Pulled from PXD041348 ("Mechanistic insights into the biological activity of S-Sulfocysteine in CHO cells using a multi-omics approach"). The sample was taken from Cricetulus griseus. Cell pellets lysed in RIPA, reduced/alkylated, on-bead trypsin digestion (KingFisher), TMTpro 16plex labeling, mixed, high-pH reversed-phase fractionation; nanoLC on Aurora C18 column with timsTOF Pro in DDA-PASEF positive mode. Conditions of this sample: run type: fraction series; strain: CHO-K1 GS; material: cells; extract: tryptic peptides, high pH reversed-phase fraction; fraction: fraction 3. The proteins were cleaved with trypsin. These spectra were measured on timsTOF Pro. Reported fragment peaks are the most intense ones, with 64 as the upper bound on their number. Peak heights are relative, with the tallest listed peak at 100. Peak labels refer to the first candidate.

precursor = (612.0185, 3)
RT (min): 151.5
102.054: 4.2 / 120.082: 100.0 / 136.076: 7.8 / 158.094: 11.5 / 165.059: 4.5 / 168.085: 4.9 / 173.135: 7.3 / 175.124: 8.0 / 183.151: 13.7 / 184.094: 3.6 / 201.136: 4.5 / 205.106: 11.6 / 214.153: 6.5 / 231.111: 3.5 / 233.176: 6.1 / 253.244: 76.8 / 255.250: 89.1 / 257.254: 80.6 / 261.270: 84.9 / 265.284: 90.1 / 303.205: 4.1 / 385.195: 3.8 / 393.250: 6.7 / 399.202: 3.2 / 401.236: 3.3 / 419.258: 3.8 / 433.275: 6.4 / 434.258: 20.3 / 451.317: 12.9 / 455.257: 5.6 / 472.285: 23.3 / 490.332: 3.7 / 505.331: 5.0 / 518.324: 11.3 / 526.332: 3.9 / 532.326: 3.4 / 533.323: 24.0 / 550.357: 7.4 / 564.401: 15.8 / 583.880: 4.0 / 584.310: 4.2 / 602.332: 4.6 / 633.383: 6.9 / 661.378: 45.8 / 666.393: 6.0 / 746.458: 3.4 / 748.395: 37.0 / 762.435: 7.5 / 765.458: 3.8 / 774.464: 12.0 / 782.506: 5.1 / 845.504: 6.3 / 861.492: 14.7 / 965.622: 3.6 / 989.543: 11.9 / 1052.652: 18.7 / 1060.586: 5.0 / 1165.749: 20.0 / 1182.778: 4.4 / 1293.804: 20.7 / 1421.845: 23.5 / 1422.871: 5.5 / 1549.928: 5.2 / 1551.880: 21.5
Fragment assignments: [(472.29, "y4"), (748.40, "y6"), (861.49, "y7"), (989.54, "y8"), (1060.59, "y9"), (434.26, "b1"), (533.32, "b2"), (661.38, "b3"), (774.46, "b4"), (845.50, "b5"), (158.09, "y1-NH3"), (455.26, "y4-NH3"), (584.31, "y5-NH3"), (505.33, "a2"), (633.38, "a3"), (102.05, "imm E"), (120.08, "imm F")]
Assignment: (+304.21)-EVQLAQIFEPLSR - secure, 99%
PTMs: a TMTpro tag on the N-terminus | Molecular formula: C77[13C]7H137N19[15N]2O24 | Theoretical neutral mass: 1833.0321 Da | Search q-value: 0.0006 | Neutral mass: 1833.034 Da | Residues the ladder does not order: F8-E9, P10-R13
Apparently also in the isolation window: (+304.21)-K(+304.21)VESLQEEIAFLK(+304.21), 4+, precursor 612.37. Ions: y1 451.32, y2 564.40, y4 782.51, b3 965.62, b4 1052.65, b6 1293.80, b8 1551.88